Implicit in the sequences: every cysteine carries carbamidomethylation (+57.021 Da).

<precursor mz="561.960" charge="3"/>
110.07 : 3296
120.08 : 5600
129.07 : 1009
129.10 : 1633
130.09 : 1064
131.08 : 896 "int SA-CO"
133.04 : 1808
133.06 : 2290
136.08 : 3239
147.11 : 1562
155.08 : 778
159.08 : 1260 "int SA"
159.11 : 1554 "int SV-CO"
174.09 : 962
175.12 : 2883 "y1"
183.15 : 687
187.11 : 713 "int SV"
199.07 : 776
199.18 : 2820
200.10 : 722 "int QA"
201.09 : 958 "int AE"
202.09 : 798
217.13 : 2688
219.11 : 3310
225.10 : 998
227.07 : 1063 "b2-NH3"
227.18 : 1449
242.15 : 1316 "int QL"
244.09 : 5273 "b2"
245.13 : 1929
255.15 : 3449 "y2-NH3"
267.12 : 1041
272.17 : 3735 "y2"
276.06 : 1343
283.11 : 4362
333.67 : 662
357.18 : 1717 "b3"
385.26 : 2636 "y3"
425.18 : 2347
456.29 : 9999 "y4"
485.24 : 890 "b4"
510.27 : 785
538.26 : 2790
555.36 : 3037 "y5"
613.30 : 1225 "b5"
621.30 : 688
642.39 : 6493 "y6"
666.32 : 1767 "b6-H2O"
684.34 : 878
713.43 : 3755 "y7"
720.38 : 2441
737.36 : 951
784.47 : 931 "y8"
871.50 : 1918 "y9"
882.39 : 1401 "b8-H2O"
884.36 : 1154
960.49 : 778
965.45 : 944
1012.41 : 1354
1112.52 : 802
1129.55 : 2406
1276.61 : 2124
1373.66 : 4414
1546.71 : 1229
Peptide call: DQLQQAESAASVALPR
Confidence in the match: almost certain
Modified residues: none
Monoisotopic mass: 1682.8588 Da
Matched intensity: 45%
Bond coverage: 13 of 15
Order not shown by the fragments: D1-Q2, A6-E7

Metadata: The study's record names Spodoptera frugiperda and Trichoplusia ni. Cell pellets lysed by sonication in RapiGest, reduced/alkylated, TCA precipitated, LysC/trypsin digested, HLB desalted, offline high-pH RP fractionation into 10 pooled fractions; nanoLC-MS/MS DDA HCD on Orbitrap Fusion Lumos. Sample conditions: strain: Sf21; material: cells; extract: tryptic peptides, high pH reversed-phase prefractionated; method: MaxQuant Andromeda peak list, HCD FTMS. Enzyme used for proteolysis: trypsin. Processing: isotope clusters collapsed and converted to charge 1; other peaks left as measured.